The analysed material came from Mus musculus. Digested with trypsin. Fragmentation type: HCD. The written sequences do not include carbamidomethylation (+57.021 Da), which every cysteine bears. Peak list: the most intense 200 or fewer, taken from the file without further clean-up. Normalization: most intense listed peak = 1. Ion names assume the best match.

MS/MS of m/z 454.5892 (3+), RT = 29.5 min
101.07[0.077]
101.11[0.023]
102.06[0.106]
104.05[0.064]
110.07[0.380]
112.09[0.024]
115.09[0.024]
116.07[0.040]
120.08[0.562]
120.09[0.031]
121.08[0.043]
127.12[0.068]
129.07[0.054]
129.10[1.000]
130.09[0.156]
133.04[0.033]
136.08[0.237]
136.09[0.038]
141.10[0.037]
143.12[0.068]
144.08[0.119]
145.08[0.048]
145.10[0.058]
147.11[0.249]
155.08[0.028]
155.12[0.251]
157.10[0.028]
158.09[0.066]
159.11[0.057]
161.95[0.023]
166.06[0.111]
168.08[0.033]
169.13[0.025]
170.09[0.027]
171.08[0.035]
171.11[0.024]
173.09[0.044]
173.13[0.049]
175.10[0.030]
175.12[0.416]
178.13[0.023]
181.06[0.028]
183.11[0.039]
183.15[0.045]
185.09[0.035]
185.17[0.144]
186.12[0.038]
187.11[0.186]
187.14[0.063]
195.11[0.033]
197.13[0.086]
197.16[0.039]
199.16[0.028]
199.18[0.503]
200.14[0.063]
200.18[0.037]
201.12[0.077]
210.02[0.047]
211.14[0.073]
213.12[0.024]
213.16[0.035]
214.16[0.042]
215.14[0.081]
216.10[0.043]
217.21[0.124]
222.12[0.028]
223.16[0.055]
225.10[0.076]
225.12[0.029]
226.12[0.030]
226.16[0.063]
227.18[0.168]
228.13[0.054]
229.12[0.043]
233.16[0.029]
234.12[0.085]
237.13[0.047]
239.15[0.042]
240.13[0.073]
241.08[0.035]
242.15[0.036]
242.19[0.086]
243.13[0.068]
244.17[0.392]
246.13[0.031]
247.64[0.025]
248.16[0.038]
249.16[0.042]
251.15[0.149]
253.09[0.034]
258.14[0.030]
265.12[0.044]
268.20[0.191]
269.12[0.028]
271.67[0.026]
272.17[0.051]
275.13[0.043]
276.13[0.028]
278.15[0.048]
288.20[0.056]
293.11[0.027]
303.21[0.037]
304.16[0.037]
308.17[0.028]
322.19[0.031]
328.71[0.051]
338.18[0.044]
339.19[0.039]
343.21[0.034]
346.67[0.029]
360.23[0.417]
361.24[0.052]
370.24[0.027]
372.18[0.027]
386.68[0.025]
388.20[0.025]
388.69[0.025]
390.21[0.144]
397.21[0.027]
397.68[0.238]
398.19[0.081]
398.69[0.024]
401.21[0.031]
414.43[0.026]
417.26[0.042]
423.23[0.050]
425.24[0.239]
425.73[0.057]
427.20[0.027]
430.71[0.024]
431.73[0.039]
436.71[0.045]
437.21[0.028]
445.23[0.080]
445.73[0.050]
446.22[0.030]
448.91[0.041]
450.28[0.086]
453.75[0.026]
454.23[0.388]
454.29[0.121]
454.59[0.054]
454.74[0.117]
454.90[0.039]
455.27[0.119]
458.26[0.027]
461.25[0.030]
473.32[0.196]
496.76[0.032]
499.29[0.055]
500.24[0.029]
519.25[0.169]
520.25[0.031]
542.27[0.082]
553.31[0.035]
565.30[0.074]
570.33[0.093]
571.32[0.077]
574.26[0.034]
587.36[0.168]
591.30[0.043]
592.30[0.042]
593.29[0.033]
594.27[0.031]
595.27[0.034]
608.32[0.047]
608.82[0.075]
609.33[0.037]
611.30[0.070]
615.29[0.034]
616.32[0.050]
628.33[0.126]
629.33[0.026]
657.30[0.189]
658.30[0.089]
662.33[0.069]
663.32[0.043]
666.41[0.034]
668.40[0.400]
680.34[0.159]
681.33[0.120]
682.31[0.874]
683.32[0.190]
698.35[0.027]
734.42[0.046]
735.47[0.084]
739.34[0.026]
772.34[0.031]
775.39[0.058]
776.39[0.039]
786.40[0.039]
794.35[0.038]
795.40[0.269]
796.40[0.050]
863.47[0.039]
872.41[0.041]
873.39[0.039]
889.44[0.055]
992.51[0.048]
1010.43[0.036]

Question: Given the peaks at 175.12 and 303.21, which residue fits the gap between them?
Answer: Observed 128.09, residue mass 128.09, matched to lysine (K).

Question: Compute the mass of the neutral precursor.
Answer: M = (m/z − 1.00728) × 3 = 1360.746 Da.

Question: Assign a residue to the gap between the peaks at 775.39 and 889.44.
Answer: Observed 114.05, residue mass 114.04, matched to asparagine (N).

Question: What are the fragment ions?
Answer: 101.07 (immonium Q) | 101.11 (a(1)) | 102.06 (immonium E) | 112.09 (immonium R-NH3) | 120.08 (b(2)-H2O^2) | 158.09 (y(1)-NH3) | 175.12 (y(1)) | 239.15 (b(2)-H2O) | 240.13 (b(2)-NH3) | 303.21 (y(2)) | 343.21 (y(3)-NH3) | 360.23 (y(3)) | 361.24 (y(3) 13C) | 370.24 (b(3)) | 388.20 (b(6)^2) | 423.23 (y(7)-H2O^2) | 436.71 (b(7)-NH3^2) | 437.21 (b(7)-NH3^2 13C) | 445.23 (b(7)^2) | 445.73 (b(7)^2 13C) | 448.91 (p-NH3^3) | 454.59 (p^3) | 473.32 (y(4)) | 496.76 (y(8)^2) | 499.29 (b(4)) | 570.33 (y(5)-NH3) | 587.36 (y(5)) | 608.32 (y(10)-H2O^2) | 608.82 (y(10)-NH3^2) | 611.30 (b(5)-NH3) | 628.33 (b(5)) | 629.33 (b(5) 13C) | 734.42 (y(6)) | 775.39 (b(6)) | 863.47 (y(7)) | 872.41 (b(7)-NH3) | 889.44 (b(7)) | 992.51 (y(8))

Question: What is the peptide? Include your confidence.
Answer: {"KQIEEFNIGKR": "high"}

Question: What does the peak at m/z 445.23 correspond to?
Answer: For m/z 445.23, the assignment is b(7)^2: the first 7 residues (KQIEEFN), charge 2+.